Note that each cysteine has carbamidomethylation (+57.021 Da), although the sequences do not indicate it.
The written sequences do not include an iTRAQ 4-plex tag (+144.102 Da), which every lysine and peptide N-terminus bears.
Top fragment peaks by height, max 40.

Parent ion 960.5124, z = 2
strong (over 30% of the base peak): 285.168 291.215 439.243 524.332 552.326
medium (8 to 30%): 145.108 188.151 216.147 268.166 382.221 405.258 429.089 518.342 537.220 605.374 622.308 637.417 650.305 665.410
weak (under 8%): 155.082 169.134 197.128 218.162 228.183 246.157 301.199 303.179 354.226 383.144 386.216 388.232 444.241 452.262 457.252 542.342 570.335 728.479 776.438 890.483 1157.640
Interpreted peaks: tag ion at 145.108; int(PG) at 155.082; int(PV-CO) at 169.134; a1 at 188.151; int(PV) at 197.128; b1 at 216.147; int(PGL) at 268.166; b2-H3PO4 at 285.168; y1 at 291.215; b3-H3PO4 at 382.221; b2 at 383.144; y2-NH3 at 388.232; y2 at 405.258; b4-H3PO4 at 439.243; y3 at 518.342; b4 at 537.220; b5-H3PO4 at 552.326; y4 at 605.374; a5 at 622.308; b5 at 650.305; b6-H3PO4 at 665.410; y6 at 776.438; y7 at 890.483; y10 at 1157.640
Peptide: AS(+79.97)PGLLPVANGNSLNK (prob. 0.99)
Modifications: phosphorylation on S2; Chemical formula: C75[13C]6H139N22[15N]2O27P; Share of listed intensity explained: 76%; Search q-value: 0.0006; From protein: Myocyte-specific enhancer factor 2D (MEF2D, Q14814); Position in protein: 230-245; Protein's organism: Homo sapiens; Residues whose order the peaks leave open: P3-G4, P7-A9, G11-N12

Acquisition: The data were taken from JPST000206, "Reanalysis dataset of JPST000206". The analysed material came from Homo sapiens. Conditions of this sample: strain: HCT116; material: cells; extract: IMAC phosphopeptide enrichment; itraq mix: metastatic clone (116, 117) and non-metastatic parent clone (114, 115). Proteins were digested with trypsin. Spectra from LTQ Orbitrap Velos.